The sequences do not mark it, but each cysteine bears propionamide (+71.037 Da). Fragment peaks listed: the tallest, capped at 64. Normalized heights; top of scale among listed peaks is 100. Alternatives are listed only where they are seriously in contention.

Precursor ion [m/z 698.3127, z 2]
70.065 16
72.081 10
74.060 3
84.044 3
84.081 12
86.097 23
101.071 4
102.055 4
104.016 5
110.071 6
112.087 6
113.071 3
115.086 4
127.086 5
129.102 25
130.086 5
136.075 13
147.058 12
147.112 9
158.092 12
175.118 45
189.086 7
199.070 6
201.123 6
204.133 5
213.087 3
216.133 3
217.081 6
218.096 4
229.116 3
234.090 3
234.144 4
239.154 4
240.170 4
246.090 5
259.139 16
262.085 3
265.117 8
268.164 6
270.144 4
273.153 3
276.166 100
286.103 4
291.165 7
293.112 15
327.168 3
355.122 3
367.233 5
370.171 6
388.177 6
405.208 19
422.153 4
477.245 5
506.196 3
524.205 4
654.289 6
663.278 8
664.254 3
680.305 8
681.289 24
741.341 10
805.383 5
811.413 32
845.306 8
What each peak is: 147.112 y1 +K, 204.133 y2 +G, 291.165 y3 +S, 477.245 y4 +W, 805.383 y7 +AEQ, 217.081 b2 +DT, 129.102 y1-H2O, 130.086 y1-NH3, 273.153 y3-H2O, 199.070 b2-H2O, 286.103 b3-H2O, 189.086 a2, 74.060 immonium T, 84.044 immonium E-H2O, 84.081 immonium K-NH3, 86.097 immonium L/I, 101.071 immonium Q, 102.055 immonium E
Candidates, best first:
* DTSCLAEQWSGK | 90%
Error: -2.0 ppm; Matched intensity: 22%; Cleavages seen: 6 of 11; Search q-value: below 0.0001; Protein's organism: Homo sapiens; Order not shown by the fragments: D1-T2, S3-L5, A6-Q8

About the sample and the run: The analysed material came from Homo sapiens. Sample conditions: strain: SH-SY5Y; material: cell lysate tryptic digest (pooled, untreated cells); treatment: none (unconverted control digest); dose: none. Protease used: trypsin. Run on Q Exactive.